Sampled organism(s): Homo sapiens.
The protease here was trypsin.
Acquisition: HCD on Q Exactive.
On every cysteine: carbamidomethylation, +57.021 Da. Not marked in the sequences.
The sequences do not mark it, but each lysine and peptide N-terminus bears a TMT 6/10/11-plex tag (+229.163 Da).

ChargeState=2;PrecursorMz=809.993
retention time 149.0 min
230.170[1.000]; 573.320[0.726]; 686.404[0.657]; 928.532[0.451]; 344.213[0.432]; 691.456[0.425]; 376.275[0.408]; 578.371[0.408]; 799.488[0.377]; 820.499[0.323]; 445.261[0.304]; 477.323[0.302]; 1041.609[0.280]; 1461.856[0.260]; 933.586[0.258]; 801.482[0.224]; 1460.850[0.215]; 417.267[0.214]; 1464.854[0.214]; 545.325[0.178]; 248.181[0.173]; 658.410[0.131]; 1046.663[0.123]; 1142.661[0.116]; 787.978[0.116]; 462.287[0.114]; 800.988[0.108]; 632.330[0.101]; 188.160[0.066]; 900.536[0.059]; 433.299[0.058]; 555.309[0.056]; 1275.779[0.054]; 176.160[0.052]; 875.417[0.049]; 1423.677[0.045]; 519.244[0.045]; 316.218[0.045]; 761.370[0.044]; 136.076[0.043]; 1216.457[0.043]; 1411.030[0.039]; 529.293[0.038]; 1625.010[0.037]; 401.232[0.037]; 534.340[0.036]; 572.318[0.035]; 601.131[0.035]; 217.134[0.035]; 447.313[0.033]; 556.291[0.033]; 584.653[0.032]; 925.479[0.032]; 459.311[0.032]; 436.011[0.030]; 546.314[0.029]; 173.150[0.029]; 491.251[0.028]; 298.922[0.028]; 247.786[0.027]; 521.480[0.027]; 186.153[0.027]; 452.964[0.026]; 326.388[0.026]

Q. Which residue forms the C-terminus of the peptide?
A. K, lysine.

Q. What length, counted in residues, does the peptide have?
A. The peptide is 10 residues long.

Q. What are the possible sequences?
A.
1) NTQLLELTTK (confident)

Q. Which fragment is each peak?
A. 230.17 intact tag, 316.22 a1, 344.21 b1, 376.28 y1, 417.27 a2, 445.26 b2, 459.31 y2-H2O, 477.32 y2, 545.33 a3, 555.31 b3-H2O, 556.29 b3-NH3, 573.32 b3, 578.37 y3, 658.41 a4, 686.40 b4, 691.46 y4, 799.49 b5, 800.99 prec-H2O++, 801.48 prec-NH3++, 820.50 y5, 900.54 a6, 928.53 b6, 933.59 y6, 1041.61 b7, 1046.66 y7, 1142.66 b8, 1275.78 y9

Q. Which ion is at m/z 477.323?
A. m/z 477.323 is assigned as y2, that is, the last 2 residues (TK), charge 1+.

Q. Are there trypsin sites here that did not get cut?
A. The peptide contains none.